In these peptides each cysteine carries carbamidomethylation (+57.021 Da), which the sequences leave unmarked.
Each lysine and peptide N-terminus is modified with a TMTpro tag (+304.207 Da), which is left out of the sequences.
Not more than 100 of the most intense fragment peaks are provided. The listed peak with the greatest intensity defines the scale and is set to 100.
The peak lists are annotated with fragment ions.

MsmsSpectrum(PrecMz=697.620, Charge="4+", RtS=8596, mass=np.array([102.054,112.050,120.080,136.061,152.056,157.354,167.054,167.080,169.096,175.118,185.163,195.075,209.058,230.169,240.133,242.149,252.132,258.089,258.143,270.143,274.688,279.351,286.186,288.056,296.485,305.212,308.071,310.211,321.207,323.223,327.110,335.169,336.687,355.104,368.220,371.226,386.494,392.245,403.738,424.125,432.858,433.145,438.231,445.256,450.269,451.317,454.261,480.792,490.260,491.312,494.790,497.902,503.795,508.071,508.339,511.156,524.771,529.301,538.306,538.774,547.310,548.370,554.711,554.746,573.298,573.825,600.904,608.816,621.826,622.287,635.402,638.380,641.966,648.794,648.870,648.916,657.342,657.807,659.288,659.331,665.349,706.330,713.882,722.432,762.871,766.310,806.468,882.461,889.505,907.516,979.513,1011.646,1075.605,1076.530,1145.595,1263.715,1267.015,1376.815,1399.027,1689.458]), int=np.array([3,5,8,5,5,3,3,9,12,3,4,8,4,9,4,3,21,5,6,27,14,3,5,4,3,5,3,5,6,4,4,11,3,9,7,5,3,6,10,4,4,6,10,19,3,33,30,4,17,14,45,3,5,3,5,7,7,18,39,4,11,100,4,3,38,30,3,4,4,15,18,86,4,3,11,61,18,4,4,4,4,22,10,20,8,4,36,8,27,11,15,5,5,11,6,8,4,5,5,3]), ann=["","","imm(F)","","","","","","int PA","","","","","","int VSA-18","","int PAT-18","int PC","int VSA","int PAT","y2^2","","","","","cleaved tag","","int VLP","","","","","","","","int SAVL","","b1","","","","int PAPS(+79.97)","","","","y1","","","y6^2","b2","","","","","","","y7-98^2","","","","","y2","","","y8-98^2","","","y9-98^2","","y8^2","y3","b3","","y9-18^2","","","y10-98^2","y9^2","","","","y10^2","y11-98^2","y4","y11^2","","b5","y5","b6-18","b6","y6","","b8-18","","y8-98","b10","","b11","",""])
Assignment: SVFPATVSAVLPAPS(+79.97)PCSSPK
Assignment confidence: confident
Modifications: phosphorylation on S15
Calculated monoisotopic mass: 2786.4575 Da
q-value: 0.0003
Residues the ladder does not order: P4-A5, V7-V10, P14-S15

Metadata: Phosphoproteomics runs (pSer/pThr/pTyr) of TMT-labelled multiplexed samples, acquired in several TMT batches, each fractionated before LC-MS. Recorded for this sample: fraction: 1. Digested with trypsin. The data were collected using HCD fragmentation.